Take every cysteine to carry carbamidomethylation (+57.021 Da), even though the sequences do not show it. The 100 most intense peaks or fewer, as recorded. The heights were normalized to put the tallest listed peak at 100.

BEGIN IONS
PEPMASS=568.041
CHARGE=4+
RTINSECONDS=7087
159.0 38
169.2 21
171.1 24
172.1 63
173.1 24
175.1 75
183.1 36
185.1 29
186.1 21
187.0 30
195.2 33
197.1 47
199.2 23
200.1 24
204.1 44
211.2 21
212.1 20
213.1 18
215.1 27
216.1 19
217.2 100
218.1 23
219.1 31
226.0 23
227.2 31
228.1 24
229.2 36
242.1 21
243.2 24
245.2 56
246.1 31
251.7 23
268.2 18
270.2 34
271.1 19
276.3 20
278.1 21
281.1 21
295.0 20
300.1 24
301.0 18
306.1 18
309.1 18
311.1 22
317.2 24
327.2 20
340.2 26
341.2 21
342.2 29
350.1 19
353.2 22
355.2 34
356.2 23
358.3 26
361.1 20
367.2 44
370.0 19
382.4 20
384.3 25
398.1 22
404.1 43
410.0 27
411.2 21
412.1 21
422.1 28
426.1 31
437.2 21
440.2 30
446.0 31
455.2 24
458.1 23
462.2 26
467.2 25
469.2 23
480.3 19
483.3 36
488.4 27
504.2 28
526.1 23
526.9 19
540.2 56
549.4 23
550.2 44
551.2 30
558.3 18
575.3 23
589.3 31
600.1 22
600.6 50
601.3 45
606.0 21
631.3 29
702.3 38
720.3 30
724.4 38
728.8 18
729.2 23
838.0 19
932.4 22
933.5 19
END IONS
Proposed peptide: NDAHKLIEECMILANISAAR [0.99]
Modified residues: only the fixed ones
Elemental formula: C95H161N29O31S2
Share of listed intensity explained: 9%
Protein match: Ribonuclease R (rnr, P21499)
Position in protein: 453-472
Species: Escherichia coli
Neutral mass: 2268.135 Da
Explained peaks: 175.1 = y1+, 404.1 = y4+, 702.3 = y7+, 631.3 = y6+, 340.2 = b6++, 317.2 = y3+, 606.0 = b10++

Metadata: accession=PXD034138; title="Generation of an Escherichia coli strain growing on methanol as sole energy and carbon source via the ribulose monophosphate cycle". The sample was prepared from Escherichia coli. Experimental condition: material: cells. Protein digestion was performed with trypsin. The instrument was Orbitrap Fusion Lumos. The fragment scans are low resolution (about ±0.5 m/z).